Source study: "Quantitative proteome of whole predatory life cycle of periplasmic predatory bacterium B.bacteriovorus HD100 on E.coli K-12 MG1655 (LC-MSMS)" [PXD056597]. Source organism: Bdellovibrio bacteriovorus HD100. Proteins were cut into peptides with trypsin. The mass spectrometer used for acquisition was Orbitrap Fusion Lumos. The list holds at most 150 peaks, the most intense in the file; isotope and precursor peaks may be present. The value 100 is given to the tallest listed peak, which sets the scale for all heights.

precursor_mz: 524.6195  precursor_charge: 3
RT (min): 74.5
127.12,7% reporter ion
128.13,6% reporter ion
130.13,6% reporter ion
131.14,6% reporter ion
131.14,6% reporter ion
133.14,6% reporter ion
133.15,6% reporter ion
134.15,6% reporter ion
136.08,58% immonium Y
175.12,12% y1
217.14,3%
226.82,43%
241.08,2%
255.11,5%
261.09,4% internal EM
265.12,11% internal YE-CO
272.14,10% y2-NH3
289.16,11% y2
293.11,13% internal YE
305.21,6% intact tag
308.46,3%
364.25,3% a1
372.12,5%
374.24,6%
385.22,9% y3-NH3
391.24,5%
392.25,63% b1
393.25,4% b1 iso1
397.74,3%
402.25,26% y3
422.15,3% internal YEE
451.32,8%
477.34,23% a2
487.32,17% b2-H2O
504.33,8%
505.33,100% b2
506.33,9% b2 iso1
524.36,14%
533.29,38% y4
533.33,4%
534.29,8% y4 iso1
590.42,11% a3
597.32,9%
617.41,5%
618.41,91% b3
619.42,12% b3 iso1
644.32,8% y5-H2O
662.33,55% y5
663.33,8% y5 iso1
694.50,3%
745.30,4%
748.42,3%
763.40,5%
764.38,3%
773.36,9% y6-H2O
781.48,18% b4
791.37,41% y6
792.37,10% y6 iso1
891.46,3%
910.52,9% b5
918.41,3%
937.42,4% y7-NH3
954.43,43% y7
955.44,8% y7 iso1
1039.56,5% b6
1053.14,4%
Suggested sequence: (tmtpro)-SIIYEEMLNR (prob. 0.99)
Calculated monoisotopic mass: 1570.8350 Da | Mass error: +1.1 ppm | Cleavages seen: 9 of 9 | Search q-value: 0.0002 | Protein match: Putative hydrolase (Bd0407, Q6MQQ3) | Protein positions: 276-285 | Species: Bdellovibrio bacteriovorus